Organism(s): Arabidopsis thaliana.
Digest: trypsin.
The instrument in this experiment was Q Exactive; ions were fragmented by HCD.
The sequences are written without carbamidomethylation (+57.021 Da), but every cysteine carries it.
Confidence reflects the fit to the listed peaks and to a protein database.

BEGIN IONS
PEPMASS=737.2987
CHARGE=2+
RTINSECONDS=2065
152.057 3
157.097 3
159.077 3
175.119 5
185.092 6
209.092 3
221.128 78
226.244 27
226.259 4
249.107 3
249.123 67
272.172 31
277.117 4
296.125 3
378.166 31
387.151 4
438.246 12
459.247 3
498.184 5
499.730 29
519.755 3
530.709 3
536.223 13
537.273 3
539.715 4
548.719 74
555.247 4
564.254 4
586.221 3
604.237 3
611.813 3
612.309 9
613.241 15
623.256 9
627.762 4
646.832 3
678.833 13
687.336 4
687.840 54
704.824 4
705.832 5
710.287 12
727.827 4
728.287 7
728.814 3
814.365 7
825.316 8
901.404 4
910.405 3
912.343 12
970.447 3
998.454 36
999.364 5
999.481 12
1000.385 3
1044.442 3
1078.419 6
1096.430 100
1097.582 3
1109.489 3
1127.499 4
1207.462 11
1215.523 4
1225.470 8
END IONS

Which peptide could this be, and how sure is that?
* TFEPSSDSSPS[Phospho]PR	99%

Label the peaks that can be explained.
y1 +R 175.119
y2 +P 272.172
y4 +PS[Phospho] 536.223
y5 +S 623.256
y6 +S 710.287
y7 +D 825.316
y8 +S 912.343
y10 +PS 1096.430
y10²⁺ 548.719
y11 +E 1225.470
y11²⁺ 613.241
b2 +TF 249.123
b3 +E 378.166
y4-H3PO4 438.246
y6-H3PO4 612.309
y8-H3PO4 814.365
y9-H3PO4 901.404
y10-H3PO4 998.454
y10-H2O 1078.419
y10-H3PO4²⁺ 499.730
y10-H2O²⁺ 539.715
y11-H3PO4 1127.499
y11-H2O 1207.462
y11-H3PO4²⁺ 564.254
y11-H2O²⁺ 604.237
a2 221.128
precursor-H2O²⁺ 728.287
PS-CO internal 157.097
PS internal 185.092
FE internal 277.117
PSSD internal 387.151

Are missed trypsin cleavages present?
None.